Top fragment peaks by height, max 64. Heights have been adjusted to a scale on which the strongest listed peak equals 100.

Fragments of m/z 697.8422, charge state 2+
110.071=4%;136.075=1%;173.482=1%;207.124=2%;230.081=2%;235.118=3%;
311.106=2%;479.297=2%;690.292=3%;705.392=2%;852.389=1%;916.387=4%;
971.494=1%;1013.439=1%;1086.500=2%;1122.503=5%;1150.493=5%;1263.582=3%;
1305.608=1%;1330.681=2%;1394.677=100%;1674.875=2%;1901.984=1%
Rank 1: YM(ox)IHEPEPHIL (confidence 0.99)
Modifications: oxidation on M2 | Formula: C64H95N15O18S | Monoisotopic mass: 1393.6700 Da | Intensity explained: 91% | Observed mass: 1393.670 Da
Peaks accounted for:
mz,ion
110.07,H immonium
136.08,Y immonium
311.11,b2
479.30,y4
690.29,b5
705.39,y6
852.39,b7-64
916.39,b7
971.49,y8
1013.44,b8
1086.50,b9-64
1122.50,a9
1150.49,b9
1263.58,b10
1394.68,precursor

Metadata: The sample comes from Homo sapiens. Sample conditions: run type: fraction series; strain: SK-N-MC expressing HLA-A*02:01; material: cells; health: Ewing sarcoma; treatment: untreated; extract: HLA class I peptides (bb7.2 immunoprecipitation); fraction: 3. Which protease was used? None; the peptides were measured undigested. Mass spectrometer: Orbitrap Fusion.